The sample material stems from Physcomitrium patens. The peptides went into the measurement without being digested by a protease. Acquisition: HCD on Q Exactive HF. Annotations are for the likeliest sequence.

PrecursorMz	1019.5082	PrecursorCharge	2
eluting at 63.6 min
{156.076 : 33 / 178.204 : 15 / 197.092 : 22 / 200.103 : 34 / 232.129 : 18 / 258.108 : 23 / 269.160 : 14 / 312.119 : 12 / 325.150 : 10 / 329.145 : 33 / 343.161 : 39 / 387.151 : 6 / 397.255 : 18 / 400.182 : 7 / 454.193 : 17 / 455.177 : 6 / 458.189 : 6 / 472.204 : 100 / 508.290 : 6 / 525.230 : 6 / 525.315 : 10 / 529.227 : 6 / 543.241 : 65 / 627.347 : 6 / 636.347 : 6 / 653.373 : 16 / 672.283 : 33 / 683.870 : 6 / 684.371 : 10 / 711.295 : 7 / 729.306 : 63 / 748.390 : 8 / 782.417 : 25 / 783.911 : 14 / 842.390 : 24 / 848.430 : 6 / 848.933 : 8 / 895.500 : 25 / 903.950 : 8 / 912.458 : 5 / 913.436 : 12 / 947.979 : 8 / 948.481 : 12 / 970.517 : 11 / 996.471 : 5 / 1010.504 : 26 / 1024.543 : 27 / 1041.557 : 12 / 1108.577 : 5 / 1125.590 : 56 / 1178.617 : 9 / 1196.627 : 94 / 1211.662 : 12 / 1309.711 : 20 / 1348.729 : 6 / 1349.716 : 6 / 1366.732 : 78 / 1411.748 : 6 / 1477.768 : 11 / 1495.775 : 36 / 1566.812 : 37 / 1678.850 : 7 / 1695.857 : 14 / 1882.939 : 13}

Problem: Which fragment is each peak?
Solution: 156.076 [y1 +H] | 269.160 [y2 +L] | 397.255 [y3 +K] | 525.315 [y4 +Q] | 653.373 [y5 +Q] | 782.417 [y6 +E] | 895.500 [y7 +L] | 1024.543 [y8 +E] | 1125.590 [y9 +T] | 1196.627 [y10 +A] | 1309.711 [y11 +L] | 1366.732 [y12 +G] | 683.870 [y12++] | 1495.775 [y13 +E] | 748.390 [y13++] | 1566.812 [y14 +A] | 783.911 [y14++] | 1695.857 [y15 +E] | 848.430 [y15++] | 912.458 [y16++ +Q] | 947.979 [y17++ +A] | 343.161 [b3 +(ac)-TAQ] | 472.204 [b4 +E] | 543.241 [b5 +A] | 672.283 [b6 +E] | 729.306 [b7 +G] | 842.390 [b8 +L] | 1882.939 [b17] | 508.290 [y4-NH3] | 636.347 [y5-NH3] | 1178.617 [y10-H2O] | 1348.729 [y12-H2O] | 1349.716 [y12-NH3] | 1477.768 [y13-H2O] | 903.950 [y16-NH3++] | 197.092 [b2-H2O] | 325.150 [b3-H2O] | 454.193 [b4-H2O] | 455.177 [b4-NH3] | 525.230 [b5-H2O] | 711.295 [b7-H2O] | 996.471 [b10-H2O] | 1010.504 [p-H2O++] | 200.103 [int AQ] | 258.108 [int QE] | 329.145 [int AQE] | 387.151 [int EAEG] | 400.182 [int AQEA] | 458.189 [int QEAE] | 684.371 [y12++ M+1] | 848.933 [y15++ M+1] | 948.481 [y17++ M+1]

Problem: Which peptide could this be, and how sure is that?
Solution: (ac)-TAQEAEGLATELEQQKLH
Confidence: 0.99
Also possible: none close

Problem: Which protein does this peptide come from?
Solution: NAC-A/B domain-containing protein (LOC112285852, A0A2K1K7Z6), residues 2 to 19.

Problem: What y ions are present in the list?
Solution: y1, y2, y3, y4, y5, y6, y7, y8, y9, y10, y11, y12, y13, y14, y15, y16 and y17.

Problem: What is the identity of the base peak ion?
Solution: The peak at m/z 472.204 comes from b4, that is, the first 4 residues (TAQE), charge 1+.

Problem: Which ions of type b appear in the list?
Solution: b3, b4, b5, b6, b7, b8 and b17.